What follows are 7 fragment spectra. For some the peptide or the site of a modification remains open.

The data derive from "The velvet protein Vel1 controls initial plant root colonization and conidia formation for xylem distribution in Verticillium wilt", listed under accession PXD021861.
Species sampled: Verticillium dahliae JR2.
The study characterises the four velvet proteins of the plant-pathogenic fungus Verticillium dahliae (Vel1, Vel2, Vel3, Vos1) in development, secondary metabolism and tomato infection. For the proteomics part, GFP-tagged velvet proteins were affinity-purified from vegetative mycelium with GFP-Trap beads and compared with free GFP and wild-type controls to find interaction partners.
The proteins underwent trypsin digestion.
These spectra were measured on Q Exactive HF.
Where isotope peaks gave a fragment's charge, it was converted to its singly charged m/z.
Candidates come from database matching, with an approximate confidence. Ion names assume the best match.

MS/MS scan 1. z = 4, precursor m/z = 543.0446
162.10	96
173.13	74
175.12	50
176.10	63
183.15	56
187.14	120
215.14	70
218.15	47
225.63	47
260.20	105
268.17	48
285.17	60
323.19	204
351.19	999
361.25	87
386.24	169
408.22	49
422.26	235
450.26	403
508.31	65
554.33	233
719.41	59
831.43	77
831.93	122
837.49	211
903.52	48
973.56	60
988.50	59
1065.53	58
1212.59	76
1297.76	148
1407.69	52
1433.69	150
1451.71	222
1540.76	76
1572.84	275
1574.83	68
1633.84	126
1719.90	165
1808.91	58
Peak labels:
260.20	y2 +IK
361.25	y3 +T
508.31	y4 +F
973.56	y9
1572.84	y14
1719.90	y15 +F
351.19	b3 +RGH
176.10	b3²⁺
450.26	b4 +V
225.63	b4²⁺
1451.71	b13
831.43	b15²⁺ +PL
1808.91	b16 +F
1433.69	b13-H2O
323.19	a3
422.26	a4
187.14	internal-TI-CO
215.14	internal-TI
285.17	internal-QR
831.93	b15²⁺ iso1
Sequences that fit:
#1 RGHVFGEEQRPGTPLFTIK, highly likely, 90%

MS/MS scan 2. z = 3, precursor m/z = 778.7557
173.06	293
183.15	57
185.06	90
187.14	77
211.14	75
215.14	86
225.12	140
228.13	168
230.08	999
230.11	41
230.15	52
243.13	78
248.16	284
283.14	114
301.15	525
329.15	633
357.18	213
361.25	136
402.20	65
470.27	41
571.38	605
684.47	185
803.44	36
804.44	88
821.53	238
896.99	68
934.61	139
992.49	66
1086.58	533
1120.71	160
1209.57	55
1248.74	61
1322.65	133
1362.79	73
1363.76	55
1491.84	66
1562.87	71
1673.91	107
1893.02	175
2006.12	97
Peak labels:
248.16	y2 +TK
361.25	y3 +I
571.38	y5 +PL
684.47	y6 +L
821.53	y7 +H
934.61	y8 +L
1248.74	y10 +QW
1362.79	y11 +N
1491.84	y12 +E
1562.87	y13 +A
1893.02	y16 +TTQ
2006.12	y17 +I
173.06	b2 +DG
230.08	b3 +G
329.15	b4 +V
230.15	y2-H2O
1673.91	y14-NH3
301.15	a4
183.15	internal-LP-CO
187.14	internal-IT-CO
211.14	internal-LP
215.14	internal-IT
230.11	internal-TQ
402.20	internal-TTQA
Sequences that fit:
#1 DGGVITTQAENQWLHLPLITK, almost certain, 99%

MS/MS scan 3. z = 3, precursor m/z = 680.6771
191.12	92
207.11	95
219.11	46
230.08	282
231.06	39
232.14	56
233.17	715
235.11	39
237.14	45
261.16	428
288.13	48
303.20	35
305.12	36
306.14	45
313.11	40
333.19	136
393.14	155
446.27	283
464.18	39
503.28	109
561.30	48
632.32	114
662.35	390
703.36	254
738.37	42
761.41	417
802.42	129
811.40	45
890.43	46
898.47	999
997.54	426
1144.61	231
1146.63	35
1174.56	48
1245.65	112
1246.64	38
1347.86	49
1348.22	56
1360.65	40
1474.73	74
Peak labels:
232.14	y2 +GR
333.19	y3 +T
446.27	y4 +L
561.30	y5 +D
662.35	y6 +T
761.41	y7 +V
898.47	y8 +H
997.54	y9 +V
1144.61	y10 +F
1245.65	y11 +T
1474.73	y13 +ND
811.40	y14²⁺ +F
890.43	y16²⁺ +AS
261.16	b2 +IF
233.17	a2
191.12	internal-FA-CO
207.11	internal-SF-CO
219.11	internal-FA
230.08	internal-ND
235.11	internal-SF
237.14	internal-VH
288.13	internal-FAS-H2O
306.14	internal-FAS
464.18	internal-SFND
Sequences that fit:
#1 IFASFNDTFVHVTDLTGR, almost certain, 99%

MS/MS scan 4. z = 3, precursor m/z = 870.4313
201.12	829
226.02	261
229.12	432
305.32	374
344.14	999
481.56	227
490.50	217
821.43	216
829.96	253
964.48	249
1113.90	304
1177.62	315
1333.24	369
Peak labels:
821.43	y7
1177.62	y11
229.12	b2 +DI
344.14	b3 +D
201.12	a2
Sequences that fit:
#1 DIDVPMSAIFQSQTLAAFAAEIDR, about even, 60%
#2 another sequence or form, about even, 40%

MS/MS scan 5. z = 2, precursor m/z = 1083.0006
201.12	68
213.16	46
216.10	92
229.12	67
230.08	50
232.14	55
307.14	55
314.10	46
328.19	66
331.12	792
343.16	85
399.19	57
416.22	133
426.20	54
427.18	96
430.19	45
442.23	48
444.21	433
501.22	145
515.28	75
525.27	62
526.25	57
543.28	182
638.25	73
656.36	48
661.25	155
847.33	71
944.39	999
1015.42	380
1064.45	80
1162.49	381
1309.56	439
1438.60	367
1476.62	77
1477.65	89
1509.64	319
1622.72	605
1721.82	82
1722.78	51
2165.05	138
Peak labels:
307.14	y2 +C(+57.02)K
501.22	y4 +GH
661.25	y5 +C(+57.02)
847.33	y6 +W
944.39	y7 +P
1015.42	y8 +A
1162.49	y9 +F
1309.56	y10 +F
1438.60	y11 +E
1509.64	y12 +A
1622.72	y13 +L
216.10	b2 +TN
331.12	b3 +D
444.21	b4 +L
543.28	b5 +V
656.36	b6 +L
314.10	b3-NH3
426.20	b4-H2O
427.18	b4-NH3
525.27	b5-H2O
526.25	b5-NH3
416.22	a4
201.12	internal-DL-CO
213.16	internal-LV
229.12	internal-DL
230.08	internal-ND
328.19	internal-DLV
343.16	internal-NDL
442.23	internal-NDLV
638.25	internal-PWC(+57.02)GH
Sequences that fit:
#1 TNDLVLAEFFAPWC(+57.02)GHC(+57.02)K, more likely than not, 80%
#2 TNDLVLAEFFAPWC(+57.02)HGC(+57.02)K, less likely, 15%
Two adjacent residues could be the other way round.

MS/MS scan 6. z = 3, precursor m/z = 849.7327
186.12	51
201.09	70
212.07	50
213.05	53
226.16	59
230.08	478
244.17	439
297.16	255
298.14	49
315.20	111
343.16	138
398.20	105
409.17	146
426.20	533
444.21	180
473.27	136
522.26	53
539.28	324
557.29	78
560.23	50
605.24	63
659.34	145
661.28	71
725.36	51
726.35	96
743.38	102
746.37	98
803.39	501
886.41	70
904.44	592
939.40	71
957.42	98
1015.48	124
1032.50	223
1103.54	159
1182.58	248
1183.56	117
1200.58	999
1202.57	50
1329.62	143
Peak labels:
244.17	y2 +PK
315.20	y3 +A
473.27	y5 +SA
659.34	y7 +GE
746.37	y8 +S
803.39	y9 +G
904.44	y10 +T
1032.50	y11 +Q
1103.54	y12 +A
1200.58	y13 +P
230.08	b2 +DN
343.16	b3 +L
444.21	b4 +T
557.29	b5 +L
743.38	b6 +W
226.16	y2-H2O
1015.48	y11-NH3
1182.58	y13-H2O
1183.56	y13-NH3
212.07	b2-H2O
213.05	b2-NH3
426.20	b4-H2O
539.28	b5-H2O
725.36	b6-H2O
726.35	b6-NH3
201.09	internal-EA
297.16	internal-PAQ
298.14	internal-AEP
398.20	internal-PAQT
Sequences that fit:
#1 DNLTLWTSSEAEPAQTGSGESAAPK, almost certain, 99%

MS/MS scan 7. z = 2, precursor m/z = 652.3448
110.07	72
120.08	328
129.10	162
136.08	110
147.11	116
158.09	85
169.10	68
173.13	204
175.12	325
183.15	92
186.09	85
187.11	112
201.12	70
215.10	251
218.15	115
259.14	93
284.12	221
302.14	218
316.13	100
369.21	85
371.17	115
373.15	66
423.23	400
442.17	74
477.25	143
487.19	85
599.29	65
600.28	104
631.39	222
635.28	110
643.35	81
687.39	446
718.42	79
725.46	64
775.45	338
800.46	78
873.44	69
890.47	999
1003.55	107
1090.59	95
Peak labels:
147.11	y1 +K
218.15	y2 +A
477.25	y4 +C(+57.02)V
687.39	y6 +PI
800.46	y7 +L
186.09	b2 +QG
129.10	y1-H2O
201.12	y2-NH3
316.13	b3-NH3
373.15	b4-NH3
487.19	b5-NH3
599.29	b6-H2O
600.28	b6-NH3
158.09	a2
643.35	p-H2O²⁺
371.17	internal-PIC(+57.02)
120.08	Imm-F
Sequences that fit:
#1 QGFGNLPIC(+57.02)VAK, almost certain, 99%